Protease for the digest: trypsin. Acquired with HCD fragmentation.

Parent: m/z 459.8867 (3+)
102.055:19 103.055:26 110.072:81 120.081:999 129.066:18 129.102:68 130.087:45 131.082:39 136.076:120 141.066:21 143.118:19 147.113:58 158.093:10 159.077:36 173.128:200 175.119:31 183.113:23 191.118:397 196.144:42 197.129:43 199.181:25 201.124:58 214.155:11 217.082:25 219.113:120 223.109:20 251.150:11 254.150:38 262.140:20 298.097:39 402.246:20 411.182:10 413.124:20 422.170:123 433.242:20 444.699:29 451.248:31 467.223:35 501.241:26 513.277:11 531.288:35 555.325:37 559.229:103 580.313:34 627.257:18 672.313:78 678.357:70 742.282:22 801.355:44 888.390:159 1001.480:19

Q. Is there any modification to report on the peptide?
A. Yes. The peptide carries the following: carbamidomethylation on C10.

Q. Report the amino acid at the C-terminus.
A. Lysine, i.e. K.

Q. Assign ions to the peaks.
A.
147.113 y1
262.140 y2
422.170 y3
559.229 y4
672.313 y5
801.355 y6
888.390 y7
444.699 y7^2
1001.480 y8
501.241 y8^2
219.113 b2
129.102 y1-H2O
130.087 y1-NH3
191.118 a2
131.082 int AS-CO
141.066 int AS-H2O
159.077 int AS
173.128 int SL-CO
183.113 int SL-H2O
201.124 int SL
217.082 int SE
251.150 int LH
298.097 int HC(+57.02)
411.182 int LHC(+57.02)
413.124 int HC(+57.02)D
467.223 int SELH
102.055 imm E
110.072 imm H
120.081 imm F

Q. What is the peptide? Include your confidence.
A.
  AFASLSELHC(+57.02)DK (prob. 99%)

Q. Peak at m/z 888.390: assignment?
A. m/z 888.390 is identified as y7, representing the last 7 residues (SELHCDK), charge 1+.

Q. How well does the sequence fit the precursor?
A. Compared with the calculated m/z (459.8871), the error amounts to -0.9 ppm.

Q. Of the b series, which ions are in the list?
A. b2.

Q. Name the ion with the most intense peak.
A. It is imm F at m/z 120.081: the immonium ion of phenylalanine.